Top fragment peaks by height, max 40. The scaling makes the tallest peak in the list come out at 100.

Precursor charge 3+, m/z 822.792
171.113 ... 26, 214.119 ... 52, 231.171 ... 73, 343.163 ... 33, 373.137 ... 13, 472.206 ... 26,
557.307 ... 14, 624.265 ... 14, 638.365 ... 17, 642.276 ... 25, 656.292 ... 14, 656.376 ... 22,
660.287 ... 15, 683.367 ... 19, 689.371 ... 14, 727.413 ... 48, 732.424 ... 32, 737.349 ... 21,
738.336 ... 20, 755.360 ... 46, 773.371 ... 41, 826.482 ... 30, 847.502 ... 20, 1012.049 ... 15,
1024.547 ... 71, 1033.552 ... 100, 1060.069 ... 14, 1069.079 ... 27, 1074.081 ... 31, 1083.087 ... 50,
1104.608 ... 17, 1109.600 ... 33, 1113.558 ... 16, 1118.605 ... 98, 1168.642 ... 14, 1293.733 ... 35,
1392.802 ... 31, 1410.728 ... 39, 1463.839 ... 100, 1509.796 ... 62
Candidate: VNEESTIPRSPTVVKGVAGGSVAVL
Posterior probability: 90%
Close rivals: none close
Modified residues: none | Cleavages seen: 11 of 24 | From protein: Polymeric immunoglobulin receptor (PIGR, P01833) | Position in protein: 346-370 | Taxon: Homo sapiens
Assigned peaks:
b21 2+ 1033.552
b23 2+ 1118.605
y2 231.171
b21-H2O 2+ 1024.547
b14 1509.796
b2 214.119
b22 2+ 1083.087
b7-H2O 755.360
b7 773.371
b13 1410.728
b23-H2O 2+ 1109.600
b3 343.163
b22-H2O 2+ 1074.081
VA internal 171.113
b4 472.206
b6-H2O 642.276
y18 2+ 847.502
PRSPTV internal 638.365
b10 1113.558
b6 660.287
NEE internal 373.137

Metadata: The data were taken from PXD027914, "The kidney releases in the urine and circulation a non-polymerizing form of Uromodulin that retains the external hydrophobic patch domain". The material is from Homo sapiens. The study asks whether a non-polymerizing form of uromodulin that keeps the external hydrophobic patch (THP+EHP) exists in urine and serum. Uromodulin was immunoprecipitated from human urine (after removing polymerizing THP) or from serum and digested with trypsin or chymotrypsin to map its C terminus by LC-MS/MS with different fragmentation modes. The digesting enzyme was chymotrypsin. Peptide fragmentation: HCD.